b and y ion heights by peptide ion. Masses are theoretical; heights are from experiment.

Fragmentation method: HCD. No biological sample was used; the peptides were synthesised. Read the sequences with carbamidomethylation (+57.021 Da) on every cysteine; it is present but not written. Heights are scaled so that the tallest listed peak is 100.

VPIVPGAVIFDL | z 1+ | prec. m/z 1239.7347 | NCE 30
197.128 22 b2
310.213 100 b3
394.197 4 y3
409.281 53 b4
506.334 4 b5
563.355 4 b6
634.392 32 b7
733.461 25 b8
831.461 84 y8
846.545 7 b9
930.529 8 y9
1108.640 9 b11

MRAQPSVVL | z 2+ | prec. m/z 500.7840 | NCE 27
132.102 16 y1
231.170 24 y2
288.149 1 b2
292.652 1 b5 2+
336.168 8 b6 2+
385.703 13 b7 2+
435.237 7 b8 2+
487.245 12 b4
514.324 2 y5
671.329 14 b6
770.398 100 b7
869.466 30 b8

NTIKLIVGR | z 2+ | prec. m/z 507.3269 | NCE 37
175.119 23 y1
216.098 37 b2
232.140 7 y2
329.182 5 b3
331.209 15 y3
343.240 12 y6 2+
399.782 2 y7 2+
444.293 44 y4
450.305 3 y8 2+
557.377 86 y5
570.361 3 b5
683.445 1 b6
685.472 100 y6
782.513 1 b7
798.556 41 y7
899.604 3 y8

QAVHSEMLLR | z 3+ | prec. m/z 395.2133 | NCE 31
144.605 1 y2 2+
175.119 57 y1
200.103 1 b2
201.147 3 y3 2+
218.619 3 b4 2+
288.203 87 y2
401.287 100 y3
436.230 1 b4
443.234 36 y7 2+
492.768 4 y8 2+
523.262 5 b5
528.287 4 y9 2+
532.328 73 y4
652.305 1 b6
661.370 25 y5
748.402 67 y6
885.461 7 y7

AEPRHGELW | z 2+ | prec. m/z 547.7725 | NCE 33
201.087 34 b2
205.097 55 y1
296.154 1 b5 2+
318.181 25 y2
324.664 5 b6 2+
389.186 65 b7 2+
445.728 27 b8 2+
447.733 64 y7 2+
454.241 10 b4
512.254 2 y8 2+
591.300 10 b5
641.304 7 y5
648.321 7 b6
777.364 86 b7
797.405 5 y6
890.448 41 b8
894.458 100 y7
1023.501 1 y8

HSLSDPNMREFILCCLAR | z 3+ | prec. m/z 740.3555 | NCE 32
175.119 6 y1
225.098 28 b2
338.182 3 b3
540.241 23 b5
679.301 3 y5
792.385 4 y6
840.413 100 y13 2+
897.926 1 y14 2+
905.470 1 y7
941.442 13 y15 2+
997.984 22 y16 2+
1041.500 38 y17 2+
1052.538 3 y8